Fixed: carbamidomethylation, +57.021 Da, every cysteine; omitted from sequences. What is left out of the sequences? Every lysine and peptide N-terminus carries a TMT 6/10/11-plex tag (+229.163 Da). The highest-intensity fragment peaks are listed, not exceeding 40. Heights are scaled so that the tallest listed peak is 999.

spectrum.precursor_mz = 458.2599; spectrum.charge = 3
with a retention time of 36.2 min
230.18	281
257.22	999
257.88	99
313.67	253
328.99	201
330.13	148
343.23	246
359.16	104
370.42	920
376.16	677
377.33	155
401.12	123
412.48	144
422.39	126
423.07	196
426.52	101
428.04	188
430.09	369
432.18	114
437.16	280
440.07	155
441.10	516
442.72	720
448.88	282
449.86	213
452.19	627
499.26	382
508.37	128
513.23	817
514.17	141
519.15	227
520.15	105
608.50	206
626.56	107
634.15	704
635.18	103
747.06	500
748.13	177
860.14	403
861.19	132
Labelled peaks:
ion	m/z
y2^2+	257.22
y4^2+	370.42
y2	513.23
b3	634.15
y1	376.16
precursor-H2O^3+	452.19
b6^2+	499.26
y3^2+	313.67
b2	519.15
y1 isotope	377.33
y2 isotope	514.17
b2 isotope	520.15
y1-NH3	359.16
b3 isotope	635.18
Suggested sequence: CEDILHK, very high, 98%
Formula: C54[13C]8H103N13[15N]2O17S
Calculated mass: 1371.7586 Da
Backbone bonds with an ion: 5 of 6
Protein match: Tyrosine-protein kinase BAZ1B (Baz1b, Q9Z277)
Protein positions: 1344-1350
Species: Mus musculus

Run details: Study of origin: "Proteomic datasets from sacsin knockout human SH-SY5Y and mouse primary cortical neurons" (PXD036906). This one is from Mus musculus. Protease: trypsin. MS/MS fragmentation: CID. Expect fragment mass errors of up to 0.5 m/z.